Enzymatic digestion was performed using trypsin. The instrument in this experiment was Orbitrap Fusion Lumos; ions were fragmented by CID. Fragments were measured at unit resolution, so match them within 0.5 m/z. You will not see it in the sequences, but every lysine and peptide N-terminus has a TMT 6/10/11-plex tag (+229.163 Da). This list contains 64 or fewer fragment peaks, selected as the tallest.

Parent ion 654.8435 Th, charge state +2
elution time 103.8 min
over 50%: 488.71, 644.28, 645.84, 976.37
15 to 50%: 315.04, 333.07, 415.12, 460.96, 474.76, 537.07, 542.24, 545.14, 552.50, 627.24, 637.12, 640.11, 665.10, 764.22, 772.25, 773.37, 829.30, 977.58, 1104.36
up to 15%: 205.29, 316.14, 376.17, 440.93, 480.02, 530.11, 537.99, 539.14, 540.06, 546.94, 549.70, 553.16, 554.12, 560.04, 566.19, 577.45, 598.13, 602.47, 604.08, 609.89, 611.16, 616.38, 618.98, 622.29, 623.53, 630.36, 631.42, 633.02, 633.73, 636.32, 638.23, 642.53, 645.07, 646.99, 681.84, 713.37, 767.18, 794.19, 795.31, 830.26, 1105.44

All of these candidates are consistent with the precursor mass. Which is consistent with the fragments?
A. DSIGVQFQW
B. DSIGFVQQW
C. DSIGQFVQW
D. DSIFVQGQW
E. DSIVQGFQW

E, namely DSIVQGFQW.

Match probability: 0.99
Peak assignments: y2 333.07, y3 480.02, y4 537.07, y5 665.10, y6 764.22, b3 545.14, b4 644.28, b5 772.25, b6 829.30, b7 976.37, b8 1104.36, y2-H2O 315.04, precursor-H2O++ 645.84, y4 13C 537.99, b5 13C 773.37, b6 13C 830.26, b8 13C 1105.44